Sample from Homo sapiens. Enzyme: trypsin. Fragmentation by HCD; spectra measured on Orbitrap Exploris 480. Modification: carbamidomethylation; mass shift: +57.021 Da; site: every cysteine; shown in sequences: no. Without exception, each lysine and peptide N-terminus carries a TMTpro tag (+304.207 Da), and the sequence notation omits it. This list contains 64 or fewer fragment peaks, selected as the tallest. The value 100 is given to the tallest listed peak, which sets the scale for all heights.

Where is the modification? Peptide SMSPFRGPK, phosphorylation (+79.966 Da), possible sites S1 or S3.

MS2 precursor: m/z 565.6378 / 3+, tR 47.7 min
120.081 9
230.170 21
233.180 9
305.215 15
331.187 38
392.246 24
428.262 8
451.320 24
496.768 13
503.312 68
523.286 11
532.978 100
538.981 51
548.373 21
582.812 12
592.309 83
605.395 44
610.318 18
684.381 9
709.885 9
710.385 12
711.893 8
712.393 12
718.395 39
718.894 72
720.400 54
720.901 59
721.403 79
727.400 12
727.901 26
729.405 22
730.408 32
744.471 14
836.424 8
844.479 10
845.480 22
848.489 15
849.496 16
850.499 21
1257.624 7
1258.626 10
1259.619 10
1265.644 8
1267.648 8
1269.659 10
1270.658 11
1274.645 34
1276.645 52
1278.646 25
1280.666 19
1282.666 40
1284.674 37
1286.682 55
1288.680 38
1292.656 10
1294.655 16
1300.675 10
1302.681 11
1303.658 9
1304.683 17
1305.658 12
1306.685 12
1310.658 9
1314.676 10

The evidence from b1 at 392.246, b2 at 523.286 and y8 at 1303.658 fits S3 and not S1. SMS(+79.97)PFRGPK, with S3 as the site.

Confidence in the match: 0.99
Explained peaks: {"532.978": "prec-H3PO4+++", "592.309": "b3-H3PO4", "503.312": "y6++", "605.395": "y3", "392.246": "b1", "451.320": "y1", "548.373": "y2", "305.215": "whole tag", "744.471": "y4-NH3", "496.768": "b6-H3PO4++", "523.286": "b2", "120.081": "F immonium", "1303.658": "y8", "836.424": "b5-H3PO4"}